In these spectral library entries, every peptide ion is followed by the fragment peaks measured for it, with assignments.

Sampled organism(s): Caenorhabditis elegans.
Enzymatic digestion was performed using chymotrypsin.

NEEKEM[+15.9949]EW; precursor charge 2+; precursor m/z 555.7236
[
110.071, 5
129.102, 17
130.065, 8
157.061, 7
159.092, 54 <immonium W>
171.077, 7
181.061, 9
185.056, 8
188.071, 100
199.072, 19
205.097, 42 <y1>
216.098, 42 <a2>
226.083, 19 <b2-H2O>
240.134, 13
244.093, 23 <b2>
258.145, 5
259.075, 13
270.124, 11
277.086, 16
298.119, 5
316.130, 28 <y2-H2O>
339.083, 7
341.183, 5
351.167, 6
369.178, 10 <int(EEK-H2O)>
387.188, 5 <int(EEK)>
388.118, 10
397.173, 6
452.215, 7
470.225, 8
481.176, 6 <y3>
484.205, 5 <b4-NH3>
498.219, 5
516.216, 7
526.215, 12
534.223, 13 <int(EKEM[+15.9949])>
581.258, 8
595.236, 6
599.268, 6
612.263, 8 <b5-H2O>
627.246, 5
630.274, 9 <b5>
645.256, 9
663.266, 11
667.273, 4
674.313, 9 <y5-CH4SO>
713.311, 4 <b6-CH4SO>
720.301, 4 <y5-H2O>
738.312, 14 <y5>
745.264, 11
774.298, 6
777.309, 6 <b6>
785.345, 8
803.356, 13 <y6-CH4SO>
811.250, 9
842.351, 4 <b7-CH4SO>
849.345, 8 <y6-H2O>
867.355, 15 <y6>
896.379, 6
906.349, 5 <b7>
914.385, 6
942.381, 6
959.412, 6
1006.381, 5
]
Confidence: 0.99

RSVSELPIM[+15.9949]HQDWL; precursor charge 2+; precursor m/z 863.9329
[
147.901, 8
147.922, 17
147.931, 8
147.941, 6
159.092, 12 <immonium W>
187.107, 6
200.139, 6
221.104, 12
244.093, 9
266.125, 23
284.126, 6
301.154, 12
356.193, 7
358.180, 8 <int(PIM[+15.9949])>
381.153, 34 <int(HQD)>
385.216, 10 <b7 2+>
430.172, 9 <int(QDW)>
430.241, 8 <b4>
464.191, 19
464.579, 7
519.724, 6
521.084, 9
528.188, 11 <int(M[+15.9949]HQD)>
531.291, 12 <a5>
537.807, 10
542.259, 6 <b5-NH3>
551.805, 24
559.285, 84 <b5>
583.804, 10 <b10 2+>
592.318, 17
606.830, 7
615.834, 38
644.375, 27 <a6>
647.833, 12 <b11 2+>
655.344, 13 <b6-NH3>
664.837, 27
672.370, 100 <b6>
674.327, 9
698.329, 21 <y5>
738.326, 19 <int(PIM[+15.9949]HQD)>
744.386, 7
752.391, 26 <b7-NH3>
758.392, 7
766.388, 10
769.422, 13 <b7>
775.399, 8
781.365, 7 <y6-CH4SO>
784.389, 13
823.424, 18
854.511, 87 <a8>
882.507, 83 <b8>
889.943, 8
937.551, 36
965.543, 85 <b9-CH4SO>
991.503, 9 <y8-CH4SO>
1029.542, 63 <b9>
1055.497, 8 <y8>
1074.606, 17
1102.603, 32 <b10-CH4SO>
1119.632, 23
1166.605, 15 <b10>
1345.691, 88 <b12-CH4SO>
1409.687, 71 <b12>
1662.864, 25
]
Confidence: 0.99

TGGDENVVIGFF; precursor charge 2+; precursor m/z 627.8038
[
120.081, 100 <immonium F>
166.086, 44 <y1>
171.113, 3 <int(IG)>
177.102, 42 <int(GF-CO)>
177.111, 2
185.165, 7 <int(VI-CO)>
205.097, 18 <int(GF)>
213.160, 5 <int(VI)>
214.119, 4 <int(NV)>
216.098, 2 <b3>
230.077, 2 <int(GGD)>
244.093, 3 <int(EN)>
270.182, 4 <int(VIG)>
297.156, 2
313.114, 2 <b4-H2O>
313.155, 19 <y2>
313.188, 3 <int(NVV)>
318.181, 5 <int(IGF)>
325.151, 3 <int(ENV-H2O)>
331.125, 7 <b4>
341.110, 2 <int(DEN-H2O)>
343.161, 4 <int(ENV)>
359.120, 6 <int(DEN)>
370.177, 4 <y3>
385.173, 4
389.255, 2
412.184, 2
424.146, 2
430.194, 2
442.158, 5 <b5-H2O>
456.137, 2
458.190, 2 <int(DENV)>
460.168, 4 <b5>
473.163, 4
483.260, 3 <y4>
509.199, 2
514.216, 4
527.211, 3
529.189, 3
537.194, 1
539.175, 5
555.207, 3
556.201, 8 <b6-H2O>
572.233, 7
574.211, 12 <b6>
610.250, 3
620.231, 3
638.243, 7
645.285, 5 <a7>
655.270, 11 <b7-H2O>
671.300, 2
673.280, 35 <b7>
712.289, 2
727.327, 6
730.304, 2
737.312, 4
754.337, 7 <b8-H2O>
772.348, 16 <b8>
775.327, 2
811.360, 3
825.369, 2
843.385, 2
924.445, 3 <b10-H2O>
942.453, 3 <b10>
]
Confidence: 0.99

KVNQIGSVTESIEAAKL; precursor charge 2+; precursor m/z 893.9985
[
173.129, 11
183.149, 13
197.165, 12
198.124, 10
200.140, 54 <int(AK)>
210.160, 10 <b2-H2O>
226.083, 17
231.098, 11 <int(TE)>
243.109, 65 <int(NQ)>
243.134, 12 <int(IE)>
243.171, 22 <y2-NH3>
260.197, 100 <y2>
297.193, 10
300.119, 22
309.156, 20
312.156, 23 <int(VTE-H2O)>
324.204, 11 <b3-H2O>
330.166, 18 <int(VTE)>
331.234, 27 <y3>
342.178, 19 <int(VNQ)>
342.214, 21 <b3>
356.193, 31 <int(NQI)>
359.241, 13
402.272, 31 <y4>
408.225, 16
413.207, 12
425.251, 15
436.220, 13
453.247, 28 <b4-NH3>
456.210, 13
470.273, 19 <b4>
497.236, 16
513.305, 12 <y5-H2O>
515.247, 11
531.315, 25 <y5>
538.336, 18
543.243, 14
555.363, 40 <a5>
566.332, 18 <b5-NH3>
581.303, 14
583.357, 41 <b5>
638.317, 11
656.327, 11
727.411, 16 <b7>
731.431, 16 <y7>
808.470, 14 <b8-H2O>
826.480, 46 <b8>
909.518, 19 <b9-H2O>
927.527, 30 <b9>
961.521, 21 <y9>
1038.560, 13 <b10-H2O>
1056.568, 27 <b10>
1107.582, 13
1125.591, 73 <b11-H2O>
1143.602, 58 <b11>
1147.624, 11 <y11>
1204.642, 62 <y12>
1238.676, 11 <b12-H2O>
1256.686, 13 <b12>
1317.729, 20 <y13>
1385.730, 14 <b13>
1428.770, 10 <y14-NH3>
1456.766, 11 <b14>
1527.802, 14 <b15>
]
Confidence: 0.99